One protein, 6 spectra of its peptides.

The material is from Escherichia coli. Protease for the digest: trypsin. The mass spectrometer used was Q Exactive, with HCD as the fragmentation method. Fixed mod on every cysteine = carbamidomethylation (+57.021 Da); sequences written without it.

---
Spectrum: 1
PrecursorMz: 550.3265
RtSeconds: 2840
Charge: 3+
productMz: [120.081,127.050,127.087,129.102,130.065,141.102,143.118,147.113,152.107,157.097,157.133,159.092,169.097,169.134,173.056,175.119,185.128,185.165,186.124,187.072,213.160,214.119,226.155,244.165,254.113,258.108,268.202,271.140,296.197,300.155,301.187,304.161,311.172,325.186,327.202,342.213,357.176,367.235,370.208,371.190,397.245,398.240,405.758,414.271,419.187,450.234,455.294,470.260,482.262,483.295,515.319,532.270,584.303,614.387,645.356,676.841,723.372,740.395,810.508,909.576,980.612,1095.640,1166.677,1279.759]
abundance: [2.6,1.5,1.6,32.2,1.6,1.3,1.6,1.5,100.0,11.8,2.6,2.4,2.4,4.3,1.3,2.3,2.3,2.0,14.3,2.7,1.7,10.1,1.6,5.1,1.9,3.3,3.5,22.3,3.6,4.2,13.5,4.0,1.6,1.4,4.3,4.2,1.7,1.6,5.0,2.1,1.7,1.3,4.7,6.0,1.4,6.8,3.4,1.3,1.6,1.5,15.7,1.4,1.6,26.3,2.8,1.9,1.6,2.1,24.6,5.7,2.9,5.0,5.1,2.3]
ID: GVNVLADAVK[Crotonyl]VTLGPK, 0.99
Annotated peaks: a2 (129.102), y1 (147.113), b2 (157.097), int LA-CO (157.133), int LA (185.128), int VL-CO (185.165), int VN-CO (186.124), int AD (187.072), int VL (213.160), int VN (214.119), y2-H2O (226.155), y2 (244.165), b3-NH3 (254.113), int ADA (258.108), int VK[Crotonyl]-CO (268.202), b3 (271.140), int VK[Crotonyl] (296.197), int LAD (300.155), y3 (301.187), int NVL (327.202), a4 (342.213), int ADAV (357.176), int AVK[Crotonyl] (367.235), b4 (370.208), int LADA (371.190), y4-NH3 (397.245), int NVLA (398.240), y7^2 (405.758), y4 (414.271), y8^2 (455.294), int DAVK[Crotonyl] (482.262), b5 (483.295), y5 (515.319), y6 (614.387), b8-NH3 (723.372), b8 (740.395), y7 (810.508), y8 (909.576), y9 (980.612), y10 (1095.640), y11 (1166.677), y12 (1279.759)

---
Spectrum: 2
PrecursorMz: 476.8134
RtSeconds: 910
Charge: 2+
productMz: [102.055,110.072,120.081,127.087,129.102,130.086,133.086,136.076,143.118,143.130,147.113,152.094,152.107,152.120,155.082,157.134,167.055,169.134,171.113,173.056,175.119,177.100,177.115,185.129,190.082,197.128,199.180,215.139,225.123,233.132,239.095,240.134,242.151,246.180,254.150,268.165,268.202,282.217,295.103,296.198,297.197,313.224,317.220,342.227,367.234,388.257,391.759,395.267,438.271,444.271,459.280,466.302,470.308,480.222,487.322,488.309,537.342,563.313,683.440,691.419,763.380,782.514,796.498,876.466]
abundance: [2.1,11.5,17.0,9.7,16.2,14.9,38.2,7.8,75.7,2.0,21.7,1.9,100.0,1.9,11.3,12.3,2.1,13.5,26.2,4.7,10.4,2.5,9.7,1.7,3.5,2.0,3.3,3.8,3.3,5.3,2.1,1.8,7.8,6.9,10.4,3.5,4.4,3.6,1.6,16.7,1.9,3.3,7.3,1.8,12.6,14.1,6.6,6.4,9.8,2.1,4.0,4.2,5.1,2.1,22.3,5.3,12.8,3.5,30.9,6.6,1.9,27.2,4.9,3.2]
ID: GIVK[Crotonyl]VAAVK, 0.99
Annotated peaks: y1-H2O (129.102), y1-NH3 (130.086), a2 (143.118), y1 (147.113), b2 (171.113), int VAA (242.151), y2 (246.180), y3 (317.220), y6^2 (342.227), int K[Crotonyl]VA (367.234), y4 (388.257), y7^2 (391.759), int VK[Crotonyl]V (395.267), int K[Crotonyl]VAA (438.271), b4 (466.302), y5 (487.322), y6 (683.440), y7 (782.514)

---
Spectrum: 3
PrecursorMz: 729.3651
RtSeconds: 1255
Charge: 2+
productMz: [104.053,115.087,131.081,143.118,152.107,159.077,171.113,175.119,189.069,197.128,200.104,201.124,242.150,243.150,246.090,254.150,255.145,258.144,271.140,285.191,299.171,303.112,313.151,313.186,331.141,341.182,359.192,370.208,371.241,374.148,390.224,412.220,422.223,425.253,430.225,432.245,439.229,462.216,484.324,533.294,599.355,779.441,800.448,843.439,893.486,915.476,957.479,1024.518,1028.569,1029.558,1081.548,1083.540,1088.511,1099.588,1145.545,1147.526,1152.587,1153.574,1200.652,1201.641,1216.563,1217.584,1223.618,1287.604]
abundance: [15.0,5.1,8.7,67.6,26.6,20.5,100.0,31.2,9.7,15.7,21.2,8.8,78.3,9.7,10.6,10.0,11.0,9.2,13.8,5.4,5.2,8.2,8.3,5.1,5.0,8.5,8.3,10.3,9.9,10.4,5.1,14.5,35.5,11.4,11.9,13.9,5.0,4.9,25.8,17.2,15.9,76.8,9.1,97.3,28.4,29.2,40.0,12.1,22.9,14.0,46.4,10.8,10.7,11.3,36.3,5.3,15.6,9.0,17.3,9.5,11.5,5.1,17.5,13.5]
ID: AVAAGMNPM[Oxidation]DLK[Crotonyl]R, 0.99
Annotated peaks: imm M (104.053), a2 (143.118), b2 (171.113), y1 (175.119), int GM (189.069), int AAG (200.104), b3 (242.150), int MN (246.090), a4 (285.191), int VAAG (299.171), int GMN (303.112), b4 (313.186), int AAGM (331.141), b5 (370.208), y2 (371.241), int AGMN (374.148), y6-CH4SO^2 (390.224), y6^2 (422.223), y3 (484.324), y4 (599.355), y6-CH4SO (779.441), y6 (843.439), y7-CH4SO (893.486), y7 (957.479), y8-CH4SO (1024.518), y9-CH4SO (1081.548), y9 (1145.545), y10-CH4SO (1152.587), y11-CH4SO (1223.618)

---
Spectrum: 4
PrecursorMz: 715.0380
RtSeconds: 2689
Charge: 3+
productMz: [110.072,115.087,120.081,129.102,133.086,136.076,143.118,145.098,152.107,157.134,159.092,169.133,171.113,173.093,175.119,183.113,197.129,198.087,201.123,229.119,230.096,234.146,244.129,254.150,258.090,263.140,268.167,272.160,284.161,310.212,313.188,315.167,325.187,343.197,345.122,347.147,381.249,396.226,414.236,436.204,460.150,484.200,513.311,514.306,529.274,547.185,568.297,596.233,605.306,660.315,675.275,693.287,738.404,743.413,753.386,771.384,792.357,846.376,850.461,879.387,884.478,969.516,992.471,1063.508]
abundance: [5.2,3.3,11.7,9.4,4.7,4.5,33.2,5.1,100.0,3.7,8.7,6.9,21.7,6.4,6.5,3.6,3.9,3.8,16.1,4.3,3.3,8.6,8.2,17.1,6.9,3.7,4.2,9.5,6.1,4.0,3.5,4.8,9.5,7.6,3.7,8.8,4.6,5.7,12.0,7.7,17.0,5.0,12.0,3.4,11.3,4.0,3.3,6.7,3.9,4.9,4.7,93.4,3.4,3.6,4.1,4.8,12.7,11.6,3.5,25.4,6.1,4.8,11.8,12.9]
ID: AVTAAVEELK[Crotonyl]ALSVPCSDSK, 0.99
Annotated peaks: y1-H2O (129.102), a2 (143.118), int TA-CO (145.098), int VP-CO (169.133), b2 (171.113), int TA (173.093), int VT-H2O (183.113), int VP (197.129), int VT (201.123), int VE (229.119), int PC-CO (230.096), y2 (234.146), int TAA (244.129), b3-H2O (254.150), int PC (258.090), int K[Crotonyl]A (268.167), b3 (272.160), int SVP (284.161), int LK[Crotonyl] (310.212), b4-H2O (325.187), b4 (343.197), int PCS (345.122), y6^2 (347.147), int LK[Crotonyl]A (381.249), b5-H2O (396.226), b5 (414.236), y4 (436.204), int PCSD (460.150), int PCSDS (547.185), int EELK[Crotonyl] (568.297), y5 (596.233), y6-H2O (675.275), y6 (693.287), b8 (771.384), y7 (792.357), y8 (879.387), b9 (884.478), y9 (992.471), y10 (1063.508)

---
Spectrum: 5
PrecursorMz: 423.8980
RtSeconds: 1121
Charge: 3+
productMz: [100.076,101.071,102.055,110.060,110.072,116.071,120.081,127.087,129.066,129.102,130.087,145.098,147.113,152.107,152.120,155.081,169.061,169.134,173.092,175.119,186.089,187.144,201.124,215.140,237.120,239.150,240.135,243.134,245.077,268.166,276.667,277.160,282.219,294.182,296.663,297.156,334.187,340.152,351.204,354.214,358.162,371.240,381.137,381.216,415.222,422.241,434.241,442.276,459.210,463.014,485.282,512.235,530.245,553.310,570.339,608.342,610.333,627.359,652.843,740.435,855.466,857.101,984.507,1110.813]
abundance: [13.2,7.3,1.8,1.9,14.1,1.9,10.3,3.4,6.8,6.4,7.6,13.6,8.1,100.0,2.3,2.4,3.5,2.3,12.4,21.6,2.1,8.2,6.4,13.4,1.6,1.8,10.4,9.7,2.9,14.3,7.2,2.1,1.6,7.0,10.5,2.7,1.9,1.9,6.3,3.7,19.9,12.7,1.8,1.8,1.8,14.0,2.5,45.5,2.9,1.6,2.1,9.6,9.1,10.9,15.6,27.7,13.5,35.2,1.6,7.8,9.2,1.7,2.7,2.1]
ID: ATLEDLGQAK[Crotonyl]R, 0.99
Annotated peaks: imm Q (101.071), imm E (102.055), a2 (145.098), b2-H2O (155.081), b2 (173.092), y1 (175.119), b3-H2O (268.166), y4-NH3^2 (277.160), int LED-H2O (340.152), y2-NH3 (354.214), int LED (358.162), y2 (371.240), b4 (415.222), y3 (442.276), int TLED (459.210), b5-H2O (512.235), b5 (530.245), y4-NH3 (553.310), y4 (570.339), y5-NH3 (610.333), y5 (627.359), y6 (740.435), y7 (855.466), y8 (984.507)

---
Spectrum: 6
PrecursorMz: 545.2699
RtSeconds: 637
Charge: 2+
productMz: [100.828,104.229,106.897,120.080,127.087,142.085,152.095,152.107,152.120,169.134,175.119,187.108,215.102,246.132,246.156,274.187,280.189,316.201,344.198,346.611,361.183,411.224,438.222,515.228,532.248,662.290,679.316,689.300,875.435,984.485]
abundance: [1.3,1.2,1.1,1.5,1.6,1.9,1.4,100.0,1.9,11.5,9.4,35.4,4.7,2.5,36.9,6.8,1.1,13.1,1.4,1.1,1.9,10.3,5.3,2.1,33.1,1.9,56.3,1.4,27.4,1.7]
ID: DVK[Crotonyl]FGNDAR, 0.99
Annotated peaks: imm F (120.080), y1 (175.119), a2 (187.108), b2 (215.102), y2 (246.156), int K[Crotonyl]F-CO (316.201), int K[Crotonyl]F (344.198), y3 (361.183), b3 (411.224), y7^2 (438.222), y5 (532.248), y6-NH3 (662.290), y6 (679.316), y7 (875.435)

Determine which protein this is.
Chaperonin GroEL (groEL, P0A6F7).

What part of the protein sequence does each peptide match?
DVKFGNDAR (5-13), GVNVLADAVKVTLGPK (19-34), AVAAGMNPMDLKR (106-118), AVTAAVEELKALSVPCSDSK (123-142), GIVKVAAVK (269-277), ATLEDLGQAKR (312-322).

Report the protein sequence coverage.
14% of the sequence (78 out of 548 residues).